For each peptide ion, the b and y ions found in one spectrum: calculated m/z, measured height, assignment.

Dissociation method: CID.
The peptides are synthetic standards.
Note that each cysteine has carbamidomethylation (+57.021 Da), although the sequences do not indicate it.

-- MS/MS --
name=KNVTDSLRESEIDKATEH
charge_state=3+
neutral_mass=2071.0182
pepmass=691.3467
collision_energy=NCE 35
MZ	RelativeIntensity	assignment
285.119	2.0	y2
342.214	1.0	b3
350.667	1.0	y6++
386.167	3.0	y3
407.209	1.0	y7++
457.204	4.0	y4
457.756	2.0	b8++
515.246	2.0	y9++
522.278	2.0	b9++
558.288	10.0	b5
565.794	2.0	b10++
585.299	15.0	y5
630.315	6.0	b11++
657.818	4.0	y11++
700.326	2.0	y6
744.370	20.0	b13++
758.404	33.0	b7
808.418	7.0	b14++
813.410	5.0	y7
815.389	10.0	y14++
843.936	7.0	b15++
865.913	35.0	y15++
894.460	9.0	b16++
914.505	1.0	b8
915.447	31.0	y16++
942.453	1.0	y8
958.982	45.0	b17++
972.469	100.0	y17++
1029.485	1.0	y9
1130.580	2.0	b10
1487.734	1.0	b13

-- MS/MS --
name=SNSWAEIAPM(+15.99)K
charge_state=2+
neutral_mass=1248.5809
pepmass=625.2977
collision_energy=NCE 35
MZ	RelativeIntensity	assignment
202.082	6.0	b2
289.114	5.0	b3
294.148	2.0	y2
391.201	100.0	y3
462.238	90.0	y4
475.194	5.0	b4
481.244	1.0	y8++
524.760	8.0	y9++
546.231	10.0	b5
575.322	22.0	y5
581.782	1.0	y10++
675.273	10.0	b6
704.365	31.0	y6
775.402	43.0	y7
788.357	33.0	b7
859.394	49.0	b8
961.481	17.0	y8
1048.513	20.0	y9
1103.483	7.0	b10

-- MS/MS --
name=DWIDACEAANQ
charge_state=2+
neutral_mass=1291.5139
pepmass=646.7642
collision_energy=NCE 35
MZ	RelativeIntensity	assignment
261.119	36.0	y2
302.114	35.0	b2
332.156	20.0	y3
403.194	29.0	y4
415.198	32.0	b3
530.225	24.0	b4
532.236	63.0	y5
601.262	84.0	b5
692.267	78.0	y6
761.292	67.0	b6
763.304	25.0	y7
878.331	52.0	y8
890.335	44.0	b7
961.372	43.0	b8
991.415	15.0	y9
1032.409	100.0	b9
1146.452	40.0	b10

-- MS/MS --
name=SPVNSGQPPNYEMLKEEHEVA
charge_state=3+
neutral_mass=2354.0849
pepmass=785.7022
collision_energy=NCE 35
MZ	RelativeIntensity	assignment
284.160	2.0	b3
398.203	3.0	b4
455.225	2.0	y4
485.235	4.0	b5
542.257	2.0	b6
543.268	2.0	y9++
584.267	2.0	y5
607.790	2.0	y10++
670.315	17.0	b7
689.321	4.0	y11++
713.310	7.0	y6
767.368	10.0	b8
821.898	3.0	b15++
841.405	4.0	y7
843.396	100.0	y14++
864.421	1.0	b9
886.420	5.0	b16++
907.425	3.0	y15++
935.936	15.0	y16++
950.941	3.0	b17++
954.489	4.0	y8
978.464	5.0	b10
979.452	21.0	y17++
1019.470	4.0	b18++
1036.473	30.0	y18++
1083.992	3.0	b19++
1085.530	12.0	y9
1134.534	2.0	y20++
1214.572	2.0	y10
1270.570	2.0	b12

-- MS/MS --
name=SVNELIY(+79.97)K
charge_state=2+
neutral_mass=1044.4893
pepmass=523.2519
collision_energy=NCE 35
MZ	RelativeIntensity	assignment
187.108	15.0	b2
301.151	5.0	b3
390.142	27.0	y2
430.193	41.0	b4
479.736	3.0	y7++
503.227	33.0	y3
543.277	9.0	b5
616.311	24.0	y4
656.361	8.0	b6
745.353	14.0	y5
859.396	100.0	y6
899.391	2.0	b7

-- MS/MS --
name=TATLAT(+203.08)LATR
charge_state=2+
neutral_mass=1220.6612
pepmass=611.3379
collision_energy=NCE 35
MZ	RelativeIntensity	assignment
173.092	4.0	b2
175.119	7.0	y1
274.140	16.0	b3
276.167	91.0	y2
347.204	100.0	y3
387.224	49.0	b4
458.261	86.0	b5
460.288	85.0	y4
474.772	3.0	y7++
525.295	72.0	y8++
560.814	15.0	y9++
762.388	2.0	b6
764.415	95.0	y5
835.452	73.0	y6
875.472	11.0	b7
946.509	13.0	b8
948.536	12.0	y7
1047.557	3.0	b9
1049.584	29.0	y8

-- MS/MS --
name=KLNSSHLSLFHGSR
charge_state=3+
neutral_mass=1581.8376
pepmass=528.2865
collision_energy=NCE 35
MZ	RelativeIntensity	assignment
175.119	4.0	y1
228.619	6.0	y4++
242.186	3.0	b2
262.151	4.0	y2
302.154	10.0	y5++
319.172	21.0	y3
334.180	20.0	b6++
356.229	2.0	b3
358.696	5.0	y6++
390.722	17.0	b7++
402.212	14.0	y7++
434.238	28.0	b8++
443.261	4.0	b4
456.231	45.0	y4
458.754	20.0	y8++
490.780	23.0	b9++
564.314	17.0	b10++
570.799	5.0	y10++
603.300	47.0	y5
614.315	17.0	y11++
632.844	14.0	b11++
661.354	14.0	b12++
667.352	33.0	b6
671.337	74.0	y12++
704.870	6.0	b13++
716.384	20.0	y6
727.879	100.0	y13++
780.436	6.0	b7
803.416	45.0	y7
867.468	3.0	b8
916.500	7.0	y8
980.552	3.0	b9
1127.621	3.0	b10

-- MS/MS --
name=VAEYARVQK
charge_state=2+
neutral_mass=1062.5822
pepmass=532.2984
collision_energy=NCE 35
MZ	RelativeIntensity	assignment
171.113	21.0	b2
275.171	7.0	y2
300.155	15.0	b3
301.193	3.0	y5++
345.682	3.0	b6++
374.240	9.0	y3
382.724	18.0	y6++
395.216	2.0	b7++
447.246	94.0	y7++
459.246	5.0	b8++
463.219	5.0	b4
482.764	100.0	y8++
601.378	42.0	y5
690.357	12.0	b6
764.441	53.0	y6
789.425	17.0	b7
893.484	47.0	y7
917.484	44.0	b8
964.521	8.0	y8

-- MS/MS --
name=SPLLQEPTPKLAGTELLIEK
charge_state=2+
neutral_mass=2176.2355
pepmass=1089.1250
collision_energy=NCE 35
MZ	RelativeIntensity	assignment
389.239	6.0	y3
411.260	5.0	b4
502.324	5.0	y4
539.319	11.0	b5
615.408	7.0	y5
656.398	1.0	y12++
668.361	27.0	b6
744.450	2.0	y6
755.448	2.0	y14++
765.414	2.0	b7
781.925	4.0	b15++
819.969	2.0	y15++
838.467	10.0	b16++
845.498	2.0	y7
866.462	13.0	b8
883.999	8.0	y16++
895.009	17.0	b17++
902.519	10.0	y8
940.541	33.0	y17++
951.551	6.0	b18++
963.515	1.0	b9
973.556	9.0	y9
997.083	18.0	y18++
1016.072	6.0	b19++
1045.609	6.0	y19++
1204.694	9.0	b11
1214.735	2.0	y11
1275.731	10.0	b12
1311.788	24.0	y12
1332.752	2.0	b13
1412.836	4.0	y13
1433.800	3.0	b14
1509.889	100.0	y14
1562.842	7.0	b15
1638.931	14.0	y15
1675.927	6.0	b16
1766.990	4.0	y16
1789.011	11.0	b17
1880.074	2.0	y17
1902.095	9.0	b18

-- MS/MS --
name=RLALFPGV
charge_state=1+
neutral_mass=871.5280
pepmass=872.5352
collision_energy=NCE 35
MZ	RelativeIntensity	assignment
270.192	6.3	b2
272.160	20.6	y3
341.230	14.3	b3
419.229	20.6	y4
454.314	39.7	b4
601.382	100.0	b5
698.435	7.9	b6
716.434	4.8	y7
755.456	50.8	b7

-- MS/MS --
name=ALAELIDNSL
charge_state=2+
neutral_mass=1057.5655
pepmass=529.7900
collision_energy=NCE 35
MZ	RelativeIntensity	assignment
219.134	2.0	y2
333.177	2.0	y3
385.208	3.0	b4
448.204	66.0	y4
498.292	11.0	b5
561.288	8.0	y5
611.376	100.0	b6
674.372	3.0	y6
726.403	2.0	b7
803.415	2.0	y7
840.446	4.0	b8
927.478	7.0	b9

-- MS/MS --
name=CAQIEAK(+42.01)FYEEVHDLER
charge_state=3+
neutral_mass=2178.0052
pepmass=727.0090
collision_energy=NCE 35
MZ	RelativeIntensity	assignment
232.075	6.0	b2
335.169	2.0	y5++
360.134	20.0	b3
384.704	2.0	y6++
417.246	4.0	y3
449.225	2.0	y7++
473.218	7.0	b4
513.746	2.0	y8++
532.273	6.0	y4
595.278	9.0	y9++
602.260	6.0	b5
669.331	25.0	y5
673.297	4.0	b6
706.314	3.0	b11++
753.865	16.0	y11++
768.400	4.0	y6
789.383	41.0	y12++
843.403	3.0	b7
853.905	93.0	y13++
897.442	4.0	y7
910.447	100.0	y14++
974.476	92.0	y15++
990.471	3.0	b8
1002.954	1.0	b16++
1009.995	8.0	y16++
1026.485	3.0	y8
1189.548	3.0	y9
1336.617	2.0	y10

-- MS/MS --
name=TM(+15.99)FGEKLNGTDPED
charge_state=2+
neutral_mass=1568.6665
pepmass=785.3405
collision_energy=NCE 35
MZ	RelativeIntensity	assignment
249.090	6.0	b2
360.140	56.0	y3
396.159	4.0	b3
453.180	2.0	b4
475.167	16.0	y4
576.215	2.0	y5
582.223	9.0	b5
587.765	1.0	y11++
605.774	5.0	b11++
633.236	15.0	y6
654.300	4.0	b12++
661.299	3.0	y12++
710.318	20.0	b6
718.822	43.0	b13++
734.817	5.0	y13++
747.279	20.0	y7
823.402	17.0	b7
860.363	6.0	y8
937.445	21.0	b8
988.458	10.0	y9
994.466	5.0	b9
1095.514	24.0	b10
1117.501	3.0	y10
1174.522	14.0	y11
1210.541	100.0	b11
1321.591	29.0	y12

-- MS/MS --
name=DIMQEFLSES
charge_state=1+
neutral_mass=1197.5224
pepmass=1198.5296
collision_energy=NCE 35
MZ	RelativeIntensity	assignment
582.277	3.1	y5
617.260	5.2	b5
711.320	4.2	y6
764.328	19.8	b6
839.378	4.2	y7
877.412	79.2	b7
964.444	41.7	b8
970.419	6.2	y8
1083.503	3.1	y9
1093.487	100.0	b9